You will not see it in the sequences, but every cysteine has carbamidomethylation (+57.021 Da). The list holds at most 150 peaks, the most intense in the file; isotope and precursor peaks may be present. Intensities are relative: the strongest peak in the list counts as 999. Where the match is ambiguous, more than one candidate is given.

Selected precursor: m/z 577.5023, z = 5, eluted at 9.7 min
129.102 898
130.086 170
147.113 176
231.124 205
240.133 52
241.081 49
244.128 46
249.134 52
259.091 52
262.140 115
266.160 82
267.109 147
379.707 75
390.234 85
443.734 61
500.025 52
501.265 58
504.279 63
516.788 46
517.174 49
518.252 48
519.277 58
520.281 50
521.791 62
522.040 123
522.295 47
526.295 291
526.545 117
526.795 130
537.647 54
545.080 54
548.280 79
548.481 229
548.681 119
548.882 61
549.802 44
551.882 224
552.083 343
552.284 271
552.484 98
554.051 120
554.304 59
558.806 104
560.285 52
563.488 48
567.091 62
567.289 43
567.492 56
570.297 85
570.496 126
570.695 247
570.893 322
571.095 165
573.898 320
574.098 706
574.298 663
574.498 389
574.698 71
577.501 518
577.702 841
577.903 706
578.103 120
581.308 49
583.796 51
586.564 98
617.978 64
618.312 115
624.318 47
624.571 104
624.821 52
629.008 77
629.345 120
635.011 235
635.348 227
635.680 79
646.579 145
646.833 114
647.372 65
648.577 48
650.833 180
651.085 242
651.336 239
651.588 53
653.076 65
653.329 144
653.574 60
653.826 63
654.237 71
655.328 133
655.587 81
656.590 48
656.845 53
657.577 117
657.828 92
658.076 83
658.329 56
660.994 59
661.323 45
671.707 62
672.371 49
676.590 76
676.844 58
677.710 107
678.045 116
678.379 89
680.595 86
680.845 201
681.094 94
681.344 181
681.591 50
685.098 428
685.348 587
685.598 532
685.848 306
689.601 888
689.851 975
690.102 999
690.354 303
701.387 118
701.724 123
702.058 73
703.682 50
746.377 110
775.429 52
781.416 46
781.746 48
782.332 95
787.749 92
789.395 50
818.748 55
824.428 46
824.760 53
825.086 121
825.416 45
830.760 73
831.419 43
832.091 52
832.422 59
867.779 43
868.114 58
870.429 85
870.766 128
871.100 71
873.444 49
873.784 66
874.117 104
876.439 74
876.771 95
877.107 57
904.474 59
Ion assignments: 147.113: y1 +K | 262.140: y2 +D | 390.234: y3 +K | 519.277: y4 +E | 647.372: y5 +K | 775.429: y6 +Q | 904.474: y7 +E | 516.788: y8(2+) +K | 581.308: y9(2+) +E | 635.011: y15(3+) | 677.710: y16(3+) +K | 701.387: y17(3+) +A | 873.444: y21(3+) | 551.882: y22(5+) +H | 266.160: b2 +KH | 782.332: b6 | 617.978: b15(3+) | 746.377: b18(3+) +KEQ | 832.091: b20(3+) +KE | 129.102: y1-H2O | 130.086: y1-NH3 | 244.128: y2-H2O | 501.265: y4-H2O | 379.707: y6-NH3(2+) | 443.734: y7-H2O(2+) | 249.134: b2-NH3 | 573.898: prec-H2O(5+) | 574.098: prec-NH3(5+) | 577.501: prec(5+) | 552.083: y22(5+)+i | 552.284: y22(5+)+2i | 552.484: y22(5+)+3i | 574.298: prec-NH3(5+)+i | 574.498: prec-NH3(5+)+2i | 574.698: prec-NH3(5+)+3i | 577.702: prec(5+)+i | 577.903: prec(5+)+2i | 578.103: prec(5+)+3i | 618.312: b15(3+)+i | 635.348: y15(3+)+i | 635.680: y15(3+)+2i | 678.045: y16(3+)+i | 678.379: y16(3+)+2i | 701.724: y17(3+)+i | 702.058: y17(3+)+2i | 832.422: b20(3+)+i | 873.784: y21(3+)+i | 874.117: y21(3+)+2i
Match: KHEEEEAKAEREKKEKEQKEKDK
Certainty: 99%
Mods: none
Theoretical neutral mass: 2882.4734 Da
Matched intensity: 41%
Observed mass: 2882.475 Da

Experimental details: Sample from Homo sapiens. Experimental condition: clinical group: histologically normal; time: fetal; material: ovary; extract: basic reversed-phase peptide fractionation; method: basic reversed-phase fractionation, LTQ Orbitrap Elite; fraction: 14. For digestion, trypsin was used. Fragmentation | HCD.